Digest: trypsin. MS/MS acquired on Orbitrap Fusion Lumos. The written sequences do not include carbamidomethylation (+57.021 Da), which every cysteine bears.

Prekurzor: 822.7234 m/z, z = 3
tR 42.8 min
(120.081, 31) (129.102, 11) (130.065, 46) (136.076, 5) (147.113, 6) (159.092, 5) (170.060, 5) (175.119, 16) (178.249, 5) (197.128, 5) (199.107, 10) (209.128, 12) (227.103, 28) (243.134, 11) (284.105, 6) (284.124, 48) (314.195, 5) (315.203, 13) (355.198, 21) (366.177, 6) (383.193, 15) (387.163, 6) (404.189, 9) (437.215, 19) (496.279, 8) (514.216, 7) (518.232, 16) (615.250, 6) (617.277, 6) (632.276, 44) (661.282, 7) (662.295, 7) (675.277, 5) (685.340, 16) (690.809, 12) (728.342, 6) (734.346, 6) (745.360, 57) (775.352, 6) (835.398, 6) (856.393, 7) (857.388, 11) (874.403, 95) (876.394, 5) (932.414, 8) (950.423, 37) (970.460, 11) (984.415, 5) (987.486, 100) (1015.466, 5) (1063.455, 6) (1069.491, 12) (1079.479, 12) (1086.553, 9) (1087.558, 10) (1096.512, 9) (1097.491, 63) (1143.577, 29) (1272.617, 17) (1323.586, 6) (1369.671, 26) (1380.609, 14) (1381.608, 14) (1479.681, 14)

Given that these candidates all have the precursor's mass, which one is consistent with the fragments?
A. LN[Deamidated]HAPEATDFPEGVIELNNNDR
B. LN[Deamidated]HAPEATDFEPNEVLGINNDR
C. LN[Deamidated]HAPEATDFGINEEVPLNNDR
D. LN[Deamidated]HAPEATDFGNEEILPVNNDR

Best fit: A

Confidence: 0.95
Annotation: 987.486 y8 | 874.403 y7 | 1097.491 b10 | 745.360 y6 | 284.124 internal PEG | 632.276 y5 | 950.423 b9 | 120.081 immonium F | 1143.577 y10 | 227.103 internal PE | 1369.671 y12 | 437.215 b4 | 1272.617 y11 | 175.119 y1 | 518.232 y4 | 685.340 y12++ | 383.193 internal PEGV | 1381.608 b13 isotope | 1380.609 b13 | 1479.681 b14 | 690.809 b13++ | 1079.479 b10-H2O | 1069.491 a10 | 970.460 y8-NH3 | 243.134 internal IE | 1087.558 y9 isotope | 199.107 internal PE-CO | 1086.553 y9 | 404.189 y3 | 932.414 b9-H2O | 496.279 internal PEGVI | 662.295 b12++ | 514.216 internal PEATD | 856.393 y7-H2O | 661.282 internal PEATDF | 615.250 y5-NH3 | 1323.586 b12 | 734.346 b7 | 835.398 b8 | 387.163 y3-NH3 | 366.177 b3